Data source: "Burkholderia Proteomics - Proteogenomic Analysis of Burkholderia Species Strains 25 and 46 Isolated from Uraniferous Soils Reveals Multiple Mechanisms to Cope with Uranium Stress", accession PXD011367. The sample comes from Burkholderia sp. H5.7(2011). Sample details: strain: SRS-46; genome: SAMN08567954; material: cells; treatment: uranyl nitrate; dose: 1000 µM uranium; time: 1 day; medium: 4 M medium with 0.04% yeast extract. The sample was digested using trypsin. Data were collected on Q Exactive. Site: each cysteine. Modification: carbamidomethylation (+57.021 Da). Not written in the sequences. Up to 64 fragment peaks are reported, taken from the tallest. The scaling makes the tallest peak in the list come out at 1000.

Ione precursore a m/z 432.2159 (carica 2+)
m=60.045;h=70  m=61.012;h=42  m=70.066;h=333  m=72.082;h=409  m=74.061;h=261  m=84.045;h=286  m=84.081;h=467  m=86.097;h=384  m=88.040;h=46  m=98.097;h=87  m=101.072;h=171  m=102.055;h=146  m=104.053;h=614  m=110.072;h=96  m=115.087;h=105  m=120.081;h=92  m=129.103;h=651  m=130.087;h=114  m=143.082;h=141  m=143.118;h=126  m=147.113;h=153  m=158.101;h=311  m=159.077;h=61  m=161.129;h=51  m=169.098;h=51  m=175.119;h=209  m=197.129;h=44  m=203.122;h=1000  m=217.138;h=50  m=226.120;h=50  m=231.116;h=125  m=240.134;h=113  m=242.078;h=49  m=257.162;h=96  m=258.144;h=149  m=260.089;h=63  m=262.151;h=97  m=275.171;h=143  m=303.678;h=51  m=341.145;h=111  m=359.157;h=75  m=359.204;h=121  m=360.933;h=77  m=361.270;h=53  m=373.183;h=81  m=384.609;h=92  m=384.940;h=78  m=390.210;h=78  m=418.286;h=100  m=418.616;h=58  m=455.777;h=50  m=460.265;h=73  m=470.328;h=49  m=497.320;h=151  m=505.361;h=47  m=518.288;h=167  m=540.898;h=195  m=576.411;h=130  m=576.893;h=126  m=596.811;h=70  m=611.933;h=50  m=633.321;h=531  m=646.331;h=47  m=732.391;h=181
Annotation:
  147.113 y1
  275.171 y2
  518.288 y5
  633.321 y6
  732.391 y7
  231.116 b2
  129.103 y1-H2O
  130.087 y1-NH3
  257.162 y2-H2O
  258.144 y2-NH3
  203.122 a2
  242.078 internal DGS-H2O
  260.089 internal DGS
  359.157 internal VDGS
  60.045 imm S
  72.082 imm V
  84.045 imm Q-NH3
  84.081 imm K-NH3
  88.040 imm D
  101.072 imm Q
  104.053 imm M
Top hit: MVDGSVQK
Probability: 90%
Modifications: none
Elemental formula: C35H62N10O13S
Theoretical neutral mass: 862.4219 Da
Matched intensity: 54%
Cleavages seen: 5 of 7
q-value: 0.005
Precursor neutral mass: 862.417 Da
Order not shown by the fragments: G4-V6